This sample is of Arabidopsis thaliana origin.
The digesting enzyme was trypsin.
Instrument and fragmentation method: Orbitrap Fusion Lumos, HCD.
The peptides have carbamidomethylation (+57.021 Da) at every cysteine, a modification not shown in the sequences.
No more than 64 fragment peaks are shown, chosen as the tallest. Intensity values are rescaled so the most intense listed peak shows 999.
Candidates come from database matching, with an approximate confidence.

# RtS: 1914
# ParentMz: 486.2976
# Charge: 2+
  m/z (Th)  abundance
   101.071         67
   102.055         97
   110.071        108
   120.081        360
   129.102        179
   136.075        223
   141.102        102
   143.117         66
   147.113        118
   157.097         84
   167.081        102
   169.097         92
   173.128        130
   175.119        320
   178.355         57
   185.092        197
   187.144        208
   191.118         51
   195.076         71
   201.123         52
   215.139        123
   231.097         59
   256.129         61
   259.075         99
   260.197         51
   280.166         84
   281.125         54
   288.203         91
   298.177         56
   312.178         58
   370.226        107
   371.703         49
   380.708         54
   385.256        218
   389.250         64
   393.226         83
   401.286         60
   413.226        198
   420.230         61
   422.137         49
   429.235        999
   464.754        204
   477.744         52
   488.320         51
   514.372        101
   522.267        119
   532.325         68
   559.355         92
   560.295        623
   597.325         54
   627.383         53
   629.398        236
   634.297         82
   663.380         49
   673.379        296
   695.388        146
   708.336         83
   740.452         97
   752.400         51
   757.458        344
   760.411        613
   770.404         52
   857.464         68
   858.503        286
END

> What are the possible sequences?
- ITQDLILR 99%

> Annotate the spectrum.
[(757.458, "y6+"), (175.119, "y1+"), (858.503, "y7+"), (629.398, "y5+"), (187.144, "a2+"), (215.139, "b2+"), (370.226, "y6-H2O++"), (514.372, "y4+"), (288.203, "y2+"), (101.071, "imm. Q"), (401.286, "y3+")]

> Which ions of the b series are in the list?
b2.

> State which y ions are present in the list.
y1, y2, y3, y4, y5, y6 and y7.